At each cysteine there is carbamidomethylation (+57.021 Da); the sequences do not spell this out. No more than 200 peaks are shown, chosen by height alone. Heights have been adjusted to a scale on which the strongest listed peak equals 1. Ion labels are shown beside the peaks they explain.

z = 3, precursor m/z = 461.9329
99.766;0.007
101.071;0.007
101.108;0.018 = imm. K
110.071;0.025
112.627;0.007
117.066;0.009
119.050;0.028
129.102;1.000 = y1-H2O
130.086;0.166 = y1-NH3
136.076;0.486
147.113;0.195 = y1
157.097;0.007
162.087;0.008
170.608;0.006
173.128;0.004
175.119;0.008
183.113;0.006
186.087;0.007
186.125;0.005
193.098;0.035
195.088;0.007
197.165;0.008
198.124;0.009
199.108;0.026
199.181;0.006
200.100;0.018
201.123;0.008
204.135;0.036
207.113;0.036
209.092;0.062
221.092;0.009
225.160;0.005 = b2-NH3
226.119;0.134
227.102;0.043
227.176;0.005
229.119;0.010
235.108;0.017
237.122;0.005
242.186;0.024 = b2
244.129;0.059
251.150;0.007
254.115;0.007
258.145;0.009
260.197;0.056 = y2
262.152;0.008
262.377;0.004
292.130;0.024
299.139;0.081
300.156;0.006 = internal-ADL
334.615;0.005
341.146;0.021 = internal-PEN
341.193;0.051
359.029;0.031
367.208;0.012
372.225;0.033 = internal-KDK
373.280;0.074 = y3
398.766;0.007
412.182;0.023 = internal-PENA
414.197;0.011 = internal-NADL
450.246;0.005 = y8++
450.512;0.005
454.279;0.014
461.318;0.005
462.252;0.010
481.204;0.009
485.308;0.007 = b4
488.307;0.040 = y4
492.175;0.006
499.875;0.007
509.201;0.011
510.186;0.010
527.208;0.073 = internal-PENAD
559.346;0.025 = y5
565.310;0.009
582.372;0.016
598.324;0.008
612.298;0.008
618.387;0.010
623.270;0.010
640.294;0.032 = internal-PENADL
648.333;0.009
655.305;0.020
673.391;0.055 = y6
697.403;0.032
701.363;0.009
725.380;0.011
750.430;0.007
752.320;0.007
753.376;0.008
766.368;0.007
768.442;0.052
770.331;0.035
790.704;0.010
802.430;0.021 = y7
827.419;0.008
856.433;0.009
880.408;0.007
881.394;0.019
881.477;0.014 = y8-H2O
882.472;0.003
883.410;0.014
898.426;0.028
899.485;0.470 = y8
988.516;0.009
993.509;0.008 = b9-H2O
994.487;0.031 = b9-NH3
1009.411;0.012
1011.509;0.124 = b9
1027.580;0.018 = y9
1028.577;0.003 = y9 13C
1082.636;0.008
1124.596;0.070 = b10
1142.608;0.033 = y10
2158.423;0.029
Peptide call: IKDKPENADLLK
Est. probability: 99%
PTMs: none | Molecular formula: C61H106N16O20 | Theoretical neutral mass: 1382.7769 Da | Intensity explained: 58% | Cleavages seen: 10 of 11 | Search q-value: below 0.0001 | Protein: Uncharacterized protein (C4Q310) | Precursor neutral mass: 1382.777 Da | Residues the ladder does not order: I1-K2
Probable co-eluting peptide: YYAGYADKIHGK [z=3] - y2 204.135, y3 341.193, y4 454.279, y5 582.372, y6 697.403, y7 768.442, y9 988.516

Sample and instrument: The sample analysed here came from Schistosoma mansoni. Recorded for this sample: material: esophageal fragment; time: adult, 45 days after mouse infection. Proteolytic enzyme: trypsin.